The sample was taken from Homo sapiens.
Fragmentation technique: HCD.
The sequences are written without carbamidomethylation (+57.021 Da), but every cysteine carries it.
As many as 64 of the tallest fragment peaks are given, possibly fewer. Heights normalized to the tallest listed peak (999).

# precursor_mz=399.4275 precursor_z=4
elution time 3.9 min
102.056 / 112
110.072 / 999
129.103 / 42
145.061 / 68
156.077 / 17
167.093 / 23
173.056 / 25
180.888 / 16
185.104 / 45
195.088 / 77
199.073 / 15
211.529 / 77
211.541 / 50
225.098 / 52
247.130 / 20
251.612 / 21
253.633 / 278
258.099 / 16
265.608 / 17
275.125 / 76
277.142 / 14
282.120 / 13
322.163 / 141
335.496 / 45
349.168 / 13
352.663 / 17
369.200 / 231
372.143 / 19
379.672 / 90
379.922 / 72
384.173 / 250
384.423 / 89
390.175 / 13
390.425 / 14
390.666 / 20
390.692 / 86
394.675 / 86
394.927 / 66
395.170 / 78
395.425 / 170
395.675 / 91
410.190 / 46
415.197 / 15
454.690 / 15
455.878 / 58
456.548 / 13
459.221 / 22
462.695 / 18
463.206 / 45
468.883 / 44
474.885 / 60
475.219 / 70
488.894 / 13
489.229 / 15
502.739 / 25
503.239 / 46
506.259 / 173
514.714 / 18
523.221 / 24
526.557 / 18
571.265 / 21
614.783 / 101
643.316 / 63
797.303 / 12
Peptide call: [Carbamyl]-EGHSHSHHHHHRG [0.99]
Modified residues: carbamylation on the N-terminus; Elemental formula: C64H87N31O19; Calculated monoisotopic mass: 1593.6795 Da; Explained intensity: 67%; Bond coverage: 10 of 12; From protein: Pre-B-cell leukemia transcription factor-interacting protein 1 (PBXIP1, Q96AQ6); Residues: 719-731; Organism: Homo sapiens; Measured neutral mass: 1593.681 Da
Ion assignments: imm. H = 110.07, y4++ = 253.63, y3 = 369.20, y4 = 506.26, y5++ = 322.16, imm. E = 102.06, y10++ = 614.78, y6++ = 390.69, prec-NH3++++ = 395.17, internal-GH = 195.09, internal-HH = 275.13, y12+++ iso1 = 475.22, a1 = 145.06, prec-H2O++++ = 394.93, y5 = 643.32, y12+++ = 474.89, y11+++ = 455.88, internal-HS = 225.10, y10+++ = 410.19, y3++ = 185.10, y8+++ = 335.50, b1 = 173.06, y8++ = 502.74, internal-GH-CO = 167.09, y7++ = 459.22, y9++ = 571.27, internal-HH-CO = 247.13, y4-NH3 = 489.23, internal-GHS = 282.12, b7-H2O = 797.30